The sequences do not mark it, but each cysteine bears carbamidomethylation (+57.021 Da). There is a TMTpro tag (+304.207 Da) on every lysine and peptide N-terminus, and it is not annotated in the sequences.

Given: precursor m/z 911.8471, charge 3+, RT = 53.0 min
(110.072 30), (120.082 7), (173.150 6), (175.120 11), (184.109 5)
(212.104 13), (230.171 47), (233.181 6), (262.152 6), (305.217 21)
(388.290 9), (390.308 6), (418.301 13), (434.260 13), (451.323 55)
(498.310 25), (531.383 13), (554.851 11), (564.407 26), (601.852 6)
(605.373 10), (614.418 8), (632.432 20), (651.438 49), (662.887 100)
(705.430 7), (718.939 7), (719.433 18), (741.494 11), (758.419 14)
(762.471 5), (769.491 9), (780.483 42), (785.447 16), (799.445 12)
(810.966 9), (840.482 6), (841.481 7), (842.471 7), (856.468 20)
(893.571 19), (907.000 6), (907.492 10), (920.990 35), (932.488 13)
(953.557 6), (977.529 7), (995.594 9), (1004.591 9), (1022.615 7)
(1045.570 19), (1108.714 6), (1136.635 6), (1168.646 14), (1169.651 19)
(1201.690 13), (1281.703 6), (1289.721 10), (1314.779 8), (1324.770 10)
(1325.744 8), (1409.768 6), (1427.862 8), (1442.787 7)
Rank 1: EKEITDLCNELESLK
P(correct): 99%
Also possible: none in contention
PTMs: only the fixed ones
Theoretical neutral mass: 2732.5088 Da
Precursor error: +3.9 ppm
Backbone bonds with an ion: 13 of 14
Stretches of unproven order: K2-E3
Peak assignments: b6++ (662.887) | y1 (451.323) | y3 (651.438) | y4 (780.483) | b10++ (920.990) | y2 (564.407) | b3++ (498.310) | whole tag (305.217) | b9++ (856.468) | y5 (893.571) | b7++ (719.433) | b1 (434.260) | b8++ (799.445) | b4++ (554.851) | b5++ (605.373) | b6 (1324.770) | y6-H2O (1004.591) | b11++ (977.529) | y6 (1022.615) | y9 (1409.768) | y4-H2O (762.471)

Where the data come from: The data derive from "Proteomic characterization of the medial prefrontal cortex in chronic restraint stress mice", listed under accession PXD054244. Sample species: Mus musculus. Sample conditions: material: medial prefrontal cortex. Digestion protease: trypsin. Instrument = Orbitrap Fusion Lumos.